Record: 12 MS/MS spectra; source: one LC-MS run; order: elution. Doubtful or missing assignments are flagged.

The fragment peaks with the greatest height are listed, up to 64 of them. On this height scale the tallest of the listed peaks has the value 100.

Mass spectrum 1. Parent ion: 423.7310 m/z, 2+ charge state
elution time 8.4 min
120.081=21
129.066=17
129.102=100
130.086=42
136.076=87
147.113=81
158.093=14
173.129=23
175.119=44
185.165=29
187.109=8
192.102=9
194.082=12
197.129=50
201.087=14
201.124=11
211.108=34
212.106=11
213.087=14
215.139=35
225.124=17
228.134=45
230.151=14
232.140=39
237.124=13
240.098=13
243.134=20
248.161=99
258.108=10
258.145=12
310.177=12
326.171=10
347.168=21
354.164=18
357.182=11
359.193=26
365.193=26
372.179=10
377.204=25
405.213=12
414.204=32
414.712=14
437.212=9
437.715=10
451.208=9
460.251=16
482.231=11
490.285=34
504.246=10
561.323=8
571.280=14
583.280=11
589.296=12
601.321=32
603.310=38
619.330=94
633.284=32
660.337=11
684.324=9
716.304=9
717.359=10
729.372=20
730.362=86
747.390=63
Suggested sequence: VQELETK, probability 0.99
Chemical formula: C36H63N9O14
Calculated mass: 845.4494 Da
Intensity explained: 56%
Explained peaks: y1 = 147.113, y2 = 248.161, y3 = 377.204, y4 = 490.285, y5 = 619.330, y6 = 747.390, b2 = 228.134, y1-18 = 129.102, y1-17 = 130.086, y2-18 = 230.151, y3-18 = 359.193, y5-18 = 601.321, y6-18 = 729.372, y6-17 = 730.362, y6-18(2+) = 365.193, b2-17 = 211.108, int EL-28 = 215.139, int EL-18 = 225.124, int QE-18 = 240.098, int EL = 243.134, int QE = 258.108, int ELE-18 = 354.164, int ELE = 372.179

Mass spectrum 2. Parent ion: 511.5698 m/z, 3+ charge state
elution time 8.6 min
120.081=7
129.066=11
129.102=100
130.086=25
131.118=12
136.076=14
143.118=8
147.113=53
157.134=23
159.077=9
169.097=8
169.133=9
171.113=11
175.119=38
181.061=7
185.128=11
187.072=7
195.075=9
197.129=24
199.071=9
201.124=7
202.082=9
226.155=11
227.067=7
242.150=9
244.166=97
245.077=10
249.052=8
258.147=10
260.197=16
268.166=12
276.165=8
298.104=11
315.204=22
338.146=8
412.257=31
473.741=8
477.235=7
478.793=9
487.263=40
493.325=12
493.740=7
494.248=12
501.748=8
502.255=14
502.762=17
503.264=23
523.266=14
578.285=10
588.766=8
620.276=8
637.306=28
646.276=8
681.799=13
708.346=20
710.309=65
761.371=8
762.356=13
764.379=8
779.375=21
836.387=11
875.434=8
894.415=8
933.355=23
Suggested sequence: IGADDDTSRDPSQR, probability 0.99
Chemical formula: C59H97N21O27
Calculated mass: 1531.6863 Da
Intensity explained: 19%
Explained peaks: y1 = 175.119, y4 = 487.263, y8(2+) = 473.741, y10(2+) = 588.766, y11(2+) = 646.276, y12(2+) = 681.799, y13(2+) = 710.309, b2 = 171.113, b3 = 242.150, a2 = 143.118
Looks chimeric with: EDAANNYAR [z=2] - b2 = 245.077, y4 = 523.266, y5 = 637.306, y6 = 708.346, y7 = 779.375

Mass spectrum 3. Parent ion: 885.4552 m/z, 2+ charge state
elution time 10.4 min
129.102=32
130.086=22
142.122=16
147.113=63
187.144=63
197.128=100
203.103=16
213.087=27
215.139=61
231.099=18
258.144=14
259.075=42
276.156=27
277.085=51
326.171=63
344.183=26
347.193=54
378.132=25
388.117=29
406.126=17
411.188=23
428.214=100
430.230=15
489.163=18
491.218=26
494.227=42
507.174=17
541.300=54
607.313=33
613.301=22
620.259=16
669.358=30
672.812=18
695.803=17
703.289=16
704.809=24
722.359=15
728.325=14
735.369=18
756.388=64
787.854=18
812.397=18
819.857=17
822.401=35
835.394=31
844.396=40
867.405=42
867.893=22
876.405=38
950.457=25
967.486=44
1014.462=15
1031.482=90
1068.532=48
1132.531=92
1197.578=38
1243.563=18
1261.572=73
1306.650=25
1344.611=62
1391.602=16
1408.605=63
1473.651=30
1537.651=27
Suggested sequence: AALAHSEEIATSQAAATK, probability 0.60
Explained peaks: y1 = 147.113, y13 = 1306.650, y14(2+) = 722.359, b17(2+) = 812.397, y1-18 = 129.102, y1-17 = 130.086

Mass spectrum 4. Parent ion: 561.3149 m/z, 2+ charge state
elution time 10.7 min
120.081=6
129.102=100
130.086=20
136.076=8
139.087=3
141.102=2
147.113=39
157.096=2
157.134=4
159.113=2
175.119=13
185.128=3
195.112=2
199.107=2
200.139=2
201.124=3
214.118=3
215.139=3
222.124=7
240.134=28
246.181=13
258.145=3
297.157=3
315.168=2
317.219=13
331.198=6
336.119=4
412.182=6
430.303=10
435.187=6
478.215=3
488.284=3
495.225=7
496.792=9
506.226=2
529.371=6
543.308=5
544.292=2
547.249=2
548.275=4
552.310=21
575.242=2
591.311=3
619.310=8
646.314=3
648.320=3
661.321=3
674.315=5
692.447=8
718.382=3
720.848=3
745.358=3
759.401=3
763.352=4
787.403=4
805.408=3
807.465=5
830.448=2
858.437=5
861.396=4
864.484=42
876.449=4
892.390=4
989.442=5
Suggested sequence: EKGDYVLAVK, probability 0.99
Chemical formula: C51H84N12O16
Calculated mass: 1120.6128 Da
Intensity explained: 73%
Explained peaks: y1 = 147.113, y2 = 246.181, y3 = 317.219, y4 = 430.303, y5 = 529.371, y7 = 807.465, y8 = 864.484, y9(2+) = 496.792, b2 = 258.145, b3 = 315.168, b7 = 805.408, b8 = 876.449, y1-18 = 129.102, y1-17 = 130.086, y9-17(2+) = 488.284, b2-18 = 240.134, b3-18 = 297.157, b4-18 = 412.182, b5-18 = 575.242, b6-18 = 674.315, b7-18 = 787.403, b8-18 = 858.437, precursor-18(2+) = 552.310, int LA-28 = 157.134, int LA = 185.128, int GDY = 336.119, int GDYV = 435.187, Y immonium = 136.076

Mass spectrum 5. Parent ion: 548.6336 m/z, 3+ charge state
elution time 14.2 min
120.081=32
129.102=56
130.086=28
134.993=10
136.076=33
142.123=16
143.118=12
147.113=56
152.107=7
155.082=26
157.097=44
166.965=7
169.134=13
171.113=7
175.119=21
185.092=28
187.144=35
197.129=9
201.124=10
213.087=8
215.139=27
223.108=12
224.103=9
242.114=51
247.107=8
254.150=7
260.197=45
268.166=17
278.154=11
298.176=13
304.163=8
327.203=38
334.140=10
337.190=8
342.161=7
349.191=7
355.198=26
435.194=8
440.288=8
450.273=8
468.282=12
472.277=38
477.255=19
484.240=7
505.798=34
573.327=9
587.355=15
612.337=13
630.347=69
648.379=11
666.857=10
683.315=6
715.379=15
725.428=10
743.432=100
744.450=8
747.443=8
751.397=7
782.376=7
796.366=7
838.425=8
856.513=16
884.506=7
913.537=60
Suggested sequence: LTPGVEYHVSVIAMK, probability 0.99
Chemical formula: C75H122N18O21S
Calculated mass: 1642.8753 Da
Intensity explained: 29%
Explained peaks: y1 = 147.113, y2 = 278.154, y3 = 349.191, y6 = 648.379, y7 = 747.443, y8 = 884.506, y12(2+) = 666.857, y13(2+) = 715.379, y13(3+) = 477.255, b2 = 215.139, b5 = 468.282, y1-18 = 129.102, y1-17 = 130.086, b2-18 = 197.129, b5-18 = 450.273, a2 = 187.144, a5 = 440.288, int PGV = 254.150, int PGVEYH = 683.315, Y immonium = 136.076
Looks chimeric with: SPGLLGTPDLK [z=2] - b2 = 185.092, b3 = 242.114, y2 = 260.197, b4 = 355.198, y4 = 472.277, y5 = 573.327, y6 = 630.347, y7 = 743.432, y8 = 856.513, y9 = 913.537

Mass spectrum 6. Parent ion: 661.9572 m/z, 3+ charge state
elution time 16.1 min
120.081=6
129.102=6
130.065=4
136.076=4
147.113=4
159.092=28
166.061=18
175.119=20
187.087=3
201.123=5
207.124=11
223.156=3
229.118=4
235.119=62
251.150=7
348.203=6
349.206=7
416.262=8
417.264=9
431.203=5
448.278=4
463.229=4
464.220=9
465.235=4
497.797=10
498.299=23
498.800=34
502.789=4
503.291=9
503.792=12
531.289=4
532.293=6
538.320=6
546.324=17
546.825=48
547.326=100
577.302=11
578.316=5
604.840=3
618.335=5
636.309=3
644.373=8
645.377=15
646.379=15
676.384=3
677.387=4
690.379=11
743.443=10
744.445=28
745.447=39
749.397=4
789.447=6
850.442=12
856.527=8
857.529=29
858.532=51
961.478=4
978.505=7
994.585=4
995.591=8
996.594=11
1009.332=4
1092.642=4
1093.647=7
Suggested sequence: HEFM(+15.99)DM(+15.99)EGWVLLSSDR, probability 0.90
Chemical formula: C85H126N22O29S2
Calculated mass: 1982.8502 Da
Intensity explained: 9%
Explained peaks: y1 = 175.119, y6 = 690.379, y7 = 789.447, b8 = 1009.332, F immonium = 120.081, W immonium = 159.092

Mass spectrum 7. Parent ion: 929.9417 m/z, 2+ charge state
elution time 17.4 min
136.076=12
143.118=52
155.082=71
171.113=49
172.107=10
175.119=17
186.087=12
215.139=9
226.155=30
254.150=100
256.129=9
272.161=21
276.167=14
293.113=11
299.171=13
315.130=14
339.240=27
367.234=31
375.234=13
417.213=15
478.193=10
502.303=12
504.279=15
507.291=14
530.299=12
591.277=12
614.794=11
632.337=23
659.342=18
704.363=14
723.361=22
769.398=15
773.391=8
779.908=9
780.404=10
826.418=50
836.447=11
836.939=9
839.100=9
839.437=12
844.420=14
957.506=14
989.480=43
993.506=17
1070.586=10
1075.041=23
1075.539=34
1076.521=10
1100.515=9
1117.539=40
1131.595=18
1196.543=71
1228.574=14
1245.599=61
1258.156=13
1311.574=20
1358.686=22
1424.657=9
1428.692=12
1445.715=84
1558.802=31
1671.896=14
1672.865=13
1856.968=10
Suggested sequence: YGLTLDPETDSEYLSR, probability 0.90
Chemical formula: C81H123N19O31
Calculated mass: 1857.8632 Da
Intensity explained: 12%
Explained peaks: y1 = 175.119, y3 = 375.234, y10 = 1196.543, y11 = 1311.574, y12 = 1424.657, b4-18 = 417.213, b5-18 = 530.299, Y immonium = 136.076
Looks chimeric with: GLTPGVIYEGQLISIQQYGHQEVTR [z=3] - b2 = 171.113, b3 = 272.161, y2 = 276.167, y4 = 504.279, y5 = 632.337, y6 = 769.398, y7 = 826.418, y8 = 989.480, y9 = 1117.539, y10 = 1245.599, y11 = 1358.686, y12 = 1445.715, y13 = 1558.802, y16 = 1856.968

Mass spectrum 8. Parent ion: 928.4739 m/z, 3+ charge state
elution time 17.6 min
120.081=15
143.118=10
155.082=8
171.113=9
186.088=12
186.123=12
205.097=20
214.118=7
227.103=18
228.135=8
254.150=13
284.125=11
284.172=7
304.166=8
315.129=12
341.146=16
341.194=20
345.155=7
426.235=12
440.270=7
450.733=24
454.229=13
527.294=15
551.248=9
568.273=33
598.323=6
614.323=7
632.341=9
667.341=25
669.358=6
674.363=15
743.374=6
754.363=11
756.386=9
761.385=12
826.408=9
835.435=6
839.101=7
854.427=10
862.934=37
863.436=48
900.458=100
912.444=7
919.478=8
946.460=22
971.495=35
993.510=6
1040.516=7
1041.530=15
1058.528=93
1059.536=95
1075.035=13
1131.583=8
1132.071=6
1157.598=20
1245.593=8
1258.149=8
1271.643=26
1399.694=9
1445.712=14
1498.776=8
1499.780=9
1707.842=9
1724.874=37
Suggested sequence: FGVSAGLEGQIPEGGLNVSAPEFSVGHK, probability 0.99
Chemical formula: C124H191N33O40
Calculated mass: 2782.3926 Da
Intensity explained: 80%
Explained peaks: y2 = 284.172, y3 = 341.194, y5 = 527.294, y6 = 674.363, y8 = 900.458, y8(2+) = 450.733, y9 = 971.495, y10 = 1058.528, y11 = 1157.598, y12 = 1271.643, y15 = 1498.776, y17 = 1724.874, y17(2+) = 862.934, y18(2+) = 919.478, b2 = 205.097, b3 = 304.166, b7 = 632.341, b8 = 761.385, b10 = 946.460, b15 = 1399.694, y10-18 = 1040.516, y17-17(2+) = 854.427, b8-18 = 743.374, b11-18 = 1041.530, int GL-28 = 143.118, int GL = 171.113, int GQ = 186.088, int NV-28 = 186.123, int NV = 214.118, int PE = 227.103, int LN = 228.135, int PEG = 284.125, int EGQ = 315.129, int PEGG = 341.146, int PEGGL = 454.229, int PEGGLN = 568.273, F immonium = 120.081, y17(2+) iso1 = 863.436, y10 iso1 = 1059.536, y15 iso1 = 1499.780

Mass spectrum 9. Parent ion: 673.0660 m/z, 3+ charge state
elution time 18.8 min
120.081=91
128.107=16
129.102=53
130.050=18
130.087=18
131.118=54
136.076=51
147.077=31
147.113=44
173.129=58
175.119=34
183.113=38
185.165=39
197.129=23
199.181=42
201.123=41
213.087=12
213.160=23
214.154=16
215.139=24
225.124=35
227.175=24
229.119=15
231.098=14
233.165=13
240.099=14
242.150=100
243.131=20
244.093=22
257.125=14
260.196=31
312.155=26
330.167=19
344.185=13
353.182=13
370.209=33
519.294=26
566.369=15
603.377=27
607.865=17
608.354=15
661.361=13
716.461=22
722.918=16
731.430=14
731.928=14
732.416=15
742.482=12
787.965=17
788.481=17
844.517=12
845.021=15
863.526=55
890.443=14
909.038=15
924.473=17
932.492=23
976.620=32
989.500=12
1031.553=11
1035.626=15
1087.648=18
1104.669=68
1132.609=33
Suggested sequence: VTEIIQQAVGHVAQLAVLK, probability 0.99
Chemical formula: C91H157N25O26
Calculated mass: 2016.1732 Da
Intensity explained: 30%
Explained peaks: y1 = 147.113, y2 = 260.196, y7 = 742.482, y10 = 1035.626, y12(2+) = 603.377, y14(2+) = 731.430, y15(2+) = 787.965, y16(2+) = 844.517, y17(2+) = 909.038, b2 = 201.123, b3 = 330.167, y1-18 = 129.102, y1-17 = 130.087, y14-17(2+) = 722.918, b2-18 = 183.113, b3-18 = 312.155, a2 = 173.129, int IQQ = 370.209, y14(2+) iso1 = 731.928, y16(2+) iso1 = 845.021

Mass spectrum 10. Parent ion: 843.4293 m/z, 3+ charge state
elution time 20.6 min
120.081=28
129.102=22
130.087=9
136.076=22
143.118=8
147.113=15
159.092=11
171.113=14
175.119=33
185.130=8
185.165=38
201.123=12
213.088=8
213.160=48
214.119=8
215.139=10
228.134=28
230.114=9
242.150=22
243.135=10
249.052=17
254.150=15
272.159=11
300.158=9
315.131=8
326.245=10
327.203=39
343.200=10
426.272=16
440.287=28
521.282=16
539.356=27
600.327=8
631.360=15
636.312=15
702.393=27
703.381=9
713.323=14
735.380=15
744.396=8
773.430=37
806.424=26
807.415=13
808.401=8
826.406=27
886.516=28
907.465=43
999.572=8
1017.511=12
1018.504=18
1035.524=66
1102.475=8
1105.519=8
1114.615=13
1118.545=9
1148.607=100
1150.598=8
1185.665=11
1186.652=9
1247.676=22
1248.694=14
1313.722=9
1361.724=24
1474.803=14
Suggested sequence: QEEGLDSSQQLQADILAATQNLR, probability 0.90
Chemical formula: C104H174N32O41
Calculated mass: 2527.2514 Da
Intensity explained: 15%
Explained peaks: y1 = 175.119, y5 = 631.360, y6 = 702.393, y7 = 773.430, y8 = 886.516, y11 = 1185.665, y12 = 1313.722, b10 = 1102.475, a2 = 230.114
Looks chimeric with: IVLNVIQTAVDQFAR [z=2] - b2 = 213.160, b3 = 326.245, b4 = 440.287, y4 = 521.282, b5 = 539.356, y5 = 636.312, y6 = 735.380, y7 = 806.424, y8 = 907.465, y9 = 1035.524, y10 = 1148.607, y11 = 1247.676, y12 = 1361.724, y13 = 1474.803

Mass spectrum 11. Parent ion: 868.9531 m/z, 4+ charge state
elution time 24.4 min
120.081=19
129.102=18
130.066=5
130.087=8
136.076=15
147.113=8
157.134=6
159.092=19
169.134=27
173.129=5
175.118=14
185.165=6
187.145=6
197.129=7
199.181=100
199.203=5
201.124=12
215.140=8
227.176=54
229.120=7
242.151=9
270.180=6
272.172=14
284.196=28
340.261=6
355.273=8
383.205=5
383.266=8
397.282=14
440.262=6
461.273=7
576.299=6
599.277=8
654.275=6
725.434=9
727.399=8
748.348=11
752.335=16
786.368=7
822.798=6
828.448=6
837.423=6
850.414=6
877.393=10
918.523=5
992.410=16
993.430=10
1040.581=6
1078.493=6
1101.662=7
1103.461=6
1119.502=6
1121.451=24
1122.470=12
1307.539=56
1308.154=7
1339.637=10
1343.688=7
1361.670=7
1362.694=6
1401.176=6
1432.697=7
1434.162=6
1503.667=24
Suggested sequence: LILGLVWTLILHYSISM(+15.99)PVWEDEGDDDAKK, probability 0.99
Chemical formula: C160H246N36O48S
Calculated mass: 3471.7636 Da
Intensity explained: 65%
Explained peaks: y1 = 147.113, y4 = 461.273, y5 = 576.299, y7 = 748.348, y8 = 877.393, y9 = 992.410, y11 = 1307.539, y11(2+) = 654.275, y13 = 1503.667, y13(2+) = 752.335, y23(2+) = 1339.637, b2 = 227.176, b3 = 340.261, b4 = 397.282, y1-18 = 129.102, y1-17 = 130.087, y10-18 = 1103.461, a2 = 199.181, int PV-28 = 169.134, int SI-28 = 173.129, int TL-28 = 187.145, int PV = 197.129, int SI = 201.124, int TL = 215.140, int GLV = 270.180, int ILG = 284.196, int PVW = 383.205, int LGLV = 383.266, Y immonium = 136.076, W immonium = 159.092

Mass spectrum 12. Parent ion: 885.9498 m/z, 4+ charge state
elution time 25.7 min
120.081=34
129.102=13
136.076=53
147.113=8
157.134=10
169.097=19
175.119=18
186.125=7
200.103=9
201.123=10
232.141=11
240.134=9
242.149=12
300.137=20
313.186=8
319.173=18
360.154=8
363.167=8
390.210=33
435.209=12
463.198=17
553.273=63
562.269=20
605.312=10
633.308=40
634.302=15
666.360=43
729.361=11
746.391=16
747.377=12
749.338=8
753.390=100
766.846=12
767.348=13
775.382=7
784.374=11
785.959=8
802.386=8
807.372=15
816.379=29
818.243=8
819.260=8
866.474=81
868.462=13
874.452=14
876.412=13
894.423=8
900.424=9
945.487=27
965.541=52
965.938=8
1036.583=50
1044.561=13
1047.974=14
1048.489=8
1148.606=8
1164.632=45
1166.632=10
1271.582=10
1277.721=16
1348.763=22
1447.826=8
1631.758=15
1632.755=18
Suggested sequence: EKM(+15.99)TQIM(+15.99)FETFNVPAMYVAIQAVLSLYASGR, probability 0.99
Chemical formula: C159H250N38O47S3
Calculated mass: 3539.7503 Da
Intensity explained: 76%
Explained peaks: y1 = 175.119, y2 = 232.141, y3 = 319.173, y4 = 390.210, y5 = 553.273, y6 = 666.360, y7 = 753.390, y8 = 866.474, y9 = 965.541, y10 = 1036.583, y11 = 1164.632, y12 = 1277.721, y13 = 1348.763, y14 = 1447.826, b6 = 747.377, b10 = 1271.582, b12(2+) = 766.846, b13 = 1631.758, b13(2+) = 816.379, b15(2+) = 900.424, b16(2+) = 965.938, b2-18 = 240.134, b6-18 = 729.361, b13-18(2+) = 807.372, int PA = 169.097, int QA = 200.103, int LS = 201.123, int QI = 242.149, int PAM = 300.137, int AIQ = 313.186, int TFN = 363.167, int PAMYV = 562.269, int PAMYVA = 633.308, F immonium = 120.081, Y immonium = 136.076, b12(2+) iso1 = 767.348, b13 iso1 = 1632.755

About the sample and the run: Sample details: strain: H9c2. Protein cleavage by trypsin. Fragmentation mode: HCD.